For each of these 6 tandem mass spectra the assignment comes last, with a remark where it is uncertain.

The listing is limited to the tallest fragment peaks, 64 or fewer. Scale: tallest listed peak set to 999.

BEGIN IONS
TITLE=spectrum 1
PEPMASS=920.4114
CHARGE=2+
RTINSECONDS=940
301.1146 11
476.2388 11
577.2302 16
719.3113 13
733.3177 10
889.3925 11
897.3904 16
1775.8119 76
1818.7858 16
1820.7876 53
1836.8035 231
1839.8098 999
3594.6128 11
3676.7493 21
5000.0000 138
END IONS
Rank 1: (cam)-KM(ox)EDGVGC(cam)LETAEEAK (speculative); K(cam)M(ox)EDGVGC(cam)LETAEEAK (speculative); KM(ox)E(cam)DGVGC(cam)LETAEEAK (speculative)
Localization is not certain.
Neutral mass: 1838.808 Da
Labelled peaks (best match): 476.24: y4; 577.23: b4; 733.32: b6; 1839.81: prec

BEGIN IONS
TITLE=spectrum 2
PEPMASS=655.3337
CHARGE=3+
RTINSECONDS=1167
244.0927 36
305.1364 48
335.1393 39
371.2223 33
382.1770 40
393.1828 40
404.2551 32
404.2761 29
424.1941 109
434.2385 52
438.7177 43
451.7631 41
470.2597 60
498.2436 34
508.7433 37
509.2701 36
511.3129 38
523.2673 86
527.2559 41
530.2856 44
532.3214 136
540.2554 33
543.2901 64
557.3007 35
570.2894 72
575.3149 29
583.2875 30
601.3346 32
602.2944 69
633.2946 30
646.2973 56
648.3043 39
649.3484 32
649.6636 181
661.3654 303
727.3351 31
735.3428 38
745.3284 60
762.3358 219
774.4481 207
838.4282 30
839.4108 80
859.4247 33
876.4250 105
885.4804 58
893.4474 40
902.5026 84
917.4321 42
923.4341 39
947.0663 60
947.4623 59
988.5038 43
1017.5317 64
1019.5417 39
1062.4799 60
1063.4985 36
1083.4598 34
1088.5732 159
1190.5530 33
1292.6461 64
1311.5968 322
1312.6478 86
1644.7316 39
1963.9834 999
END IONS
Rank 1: HSQAVE(-h2o)ELADQLEQTKR (tentative); HSQAVEE(-h2o)LADQLEQTKR (tentative)
Localization is not certain.
Neutral mass: 1962.979 Da
Labelled peaks (best match): 404.26: y3; 532.32: y4; 661.37: y5; 774.45: y6; 902.50: y7; 451.76: y7^2; 1017.53: y8; 509.27: y8^2; 1088.57: y9; 601.33: y10^2; 424.19: b4; 523.27: b5; 382.18: b7^2; 876.43: b8; 438.72: b8^2; 947.46: b9; 1062.48: b10; 1190.55: b11; 885.48: y7-17; 745.33: b7-18; 1644.73: b15-17; 649.66: prec-17^3; 1963.98: prec

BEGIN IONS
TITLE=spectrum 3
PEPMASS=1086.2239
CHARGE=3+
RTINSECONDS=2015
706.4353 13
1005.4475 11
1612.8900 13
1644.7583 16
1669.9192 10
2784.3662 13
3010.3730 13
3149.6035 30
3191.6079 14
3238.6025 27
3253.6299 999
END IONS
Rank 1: TTGIVM(ox)DSGDGVTH(cam)TVPIYEGYALPHAILR (speculative); (cam)-TTGIVM(ox)DSGDGVTHTVPIYEGYALPHAILR (speculative)
Localization is not certain.
Neutral mass: 3255.650 Da
Labelled peaks (best match): 706.44: y6; 1612.89: y14; 1644.76: b16

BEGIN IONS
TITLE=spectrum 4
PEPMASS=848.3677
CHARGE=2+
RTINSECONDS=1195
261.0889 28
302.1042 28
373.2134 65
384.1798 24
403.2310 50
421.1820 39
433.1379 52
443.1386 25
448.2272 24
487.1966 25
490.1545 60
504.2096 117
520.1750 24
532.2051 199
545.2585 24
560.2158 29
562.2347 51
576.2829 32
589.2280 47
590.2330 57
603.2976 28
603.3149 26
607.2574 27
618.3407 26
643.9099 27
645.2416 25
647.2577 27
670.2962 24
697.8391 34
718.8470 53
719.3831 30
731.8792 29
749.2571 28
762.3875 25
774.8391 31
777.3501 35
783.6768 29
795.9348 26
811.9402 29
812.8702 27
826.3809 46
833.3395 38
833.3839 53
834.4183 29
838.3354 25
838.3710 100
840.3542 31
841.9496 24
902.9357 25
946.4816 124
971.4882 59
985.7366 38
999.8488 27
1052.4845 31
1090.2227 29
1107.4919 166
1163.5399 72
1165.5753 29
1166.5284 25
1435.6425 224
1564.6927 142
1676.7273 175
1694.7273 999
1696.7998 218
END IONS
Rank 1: MED(cam)GVGC(cam)LETAEEAK (speculative)
Neutral mass: 1694.721 Da
Labelled peaks: 777.35: y7; 1107.49: y10; 1435.64: y13; 1564.69: y14; 261.09: b2; 433.14: b3; 490.15: b4; 589.23: b5; 545.26: y10-18^2

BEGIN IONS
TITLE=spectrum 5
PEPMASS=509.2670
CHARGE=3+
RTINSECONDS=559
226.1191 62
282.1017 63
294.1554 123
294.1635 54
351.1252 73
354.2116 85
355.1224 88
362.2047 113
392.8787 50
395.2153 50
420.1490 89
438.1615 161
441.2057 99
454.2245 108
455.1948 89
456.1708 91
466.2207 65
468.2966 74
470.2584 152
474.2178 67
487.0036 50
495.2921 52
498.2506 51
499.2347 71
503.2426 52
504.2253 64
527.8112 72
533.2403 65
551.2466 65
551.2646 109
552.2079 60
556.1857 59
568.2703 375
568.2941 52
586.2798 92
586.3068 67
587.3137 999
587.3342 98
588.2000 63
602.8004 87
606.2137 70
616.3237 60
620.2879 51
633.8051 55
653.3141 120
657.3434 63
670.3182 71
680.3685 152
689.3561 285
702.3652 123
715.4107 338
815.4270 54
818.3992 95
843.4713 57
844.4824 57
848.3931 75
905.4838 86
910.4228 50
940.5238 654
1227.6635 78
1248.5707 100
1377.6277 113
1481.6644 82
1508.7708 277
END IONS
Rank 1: SQT(-h2o)SSIPQKPQTNK (speculative); S(-h2o)QTSSIPQKPQTNK (speculative); SQTS(-h2o)SIPQKPQTNK (speculative); SQTSS(-h2o)IPQKPQTNK (speculative)
Localization is not certain.
Neutral mass: 1524.779 Da
Labelled peaks (best match): 362.20: y3; 587.31: y5; 294.16: y5^2; 715.41: y6; 843.47: y7; 940.52: y8; 1227.66: y11; 586.28: b6; 455.19: b5-18; 456.17: b5-17; 568.27: b6-18; 354.21: internal-PQK; 844.48: y7 13C

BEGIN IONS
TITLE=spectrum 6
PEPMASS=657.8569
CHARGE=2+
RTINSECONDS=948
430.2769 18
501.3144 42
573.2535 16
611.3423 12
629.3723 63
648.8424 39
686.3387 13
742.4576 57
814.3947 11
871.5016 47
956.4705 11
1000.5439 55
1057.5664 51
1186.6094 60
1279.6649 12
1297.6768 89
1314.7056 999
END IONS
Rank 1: KE(cam)EELQAALAR (tentative); KEE(cam)ELQAALAR (speculative)
Localization is not certain.
Neutral mass: 1313.699 Da
Labelled peaks (best match): 430.28: y4; 501.31: y5; 629.37: y6; 742.46: y7; 871.50: y8; 1000.54: y9; 1186.61: y10; 573.25: b4; 686.34: b5; 814.39: b6; 956.47: b8; 1314.71: prec

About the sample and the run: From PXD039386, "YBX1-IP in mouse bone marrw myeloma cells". The analysed material came from Mus musculus. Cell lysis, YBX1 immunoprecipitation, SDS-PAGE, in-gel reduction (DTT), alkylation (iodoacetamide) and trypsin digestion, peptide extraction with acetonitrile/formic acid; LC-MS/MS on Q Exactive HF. Sample details: material: bone marrow myeloma cells; treatment: immunoprecipitation with anti-YBX1 antibody; extract: YBX1 immunoprecipitate, in-gel trypsin digest. Enzymatic digestion was performed using trypsin. Peptides were fragmented with CID and the spectra were recorded on Q Exactive HF.